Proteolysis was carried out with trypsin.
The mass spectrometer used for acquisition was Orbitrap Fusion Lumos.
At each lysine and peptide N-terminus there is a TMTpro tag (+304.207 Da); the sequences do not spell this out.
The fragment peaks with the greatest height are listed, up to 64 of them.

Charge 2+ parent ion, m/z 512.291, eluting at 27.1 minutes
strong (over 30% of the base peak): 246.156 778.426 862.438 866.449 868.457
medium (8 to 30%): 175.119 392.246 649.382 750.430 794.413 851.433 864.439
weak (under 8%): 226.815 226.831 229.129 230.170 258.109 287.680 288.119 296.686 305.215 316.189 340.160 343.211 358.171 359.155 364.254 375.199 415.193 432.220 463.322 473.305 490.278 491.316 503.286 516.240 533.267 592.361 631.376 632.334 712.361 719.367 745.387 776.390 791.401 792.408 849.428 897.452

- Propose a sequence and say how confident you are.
  SVTGEAR (prob. 0.99)

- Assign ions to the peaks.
  175.119  y1
229.129  y2-NH3
246.156  y2
258.109  internal GEA
288.119  internal TGE
305.215  tag ion
358.171  y3-NH3
359.155  internal TGEA
364.254  a1
375.199  y3
392.246  b1
415.193  y4-NH3
432.220  y4
463.322  a2
473.305  b2-H2O
491.316  b2
503.286  precursor-H2O++
516.240  y5-NH3
533.267  y5
592.361  b3
631.376  b4-H2O
632.334  y6
649.382  b4
750.430  a5
778.426  b5

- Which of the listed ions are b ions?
  b1, b2, b3, b4 and b5.

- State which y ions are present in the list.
  y1, y2, y3, y4, y5 and y6.

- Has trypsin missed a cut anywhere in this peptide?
  Missed cleavages: none.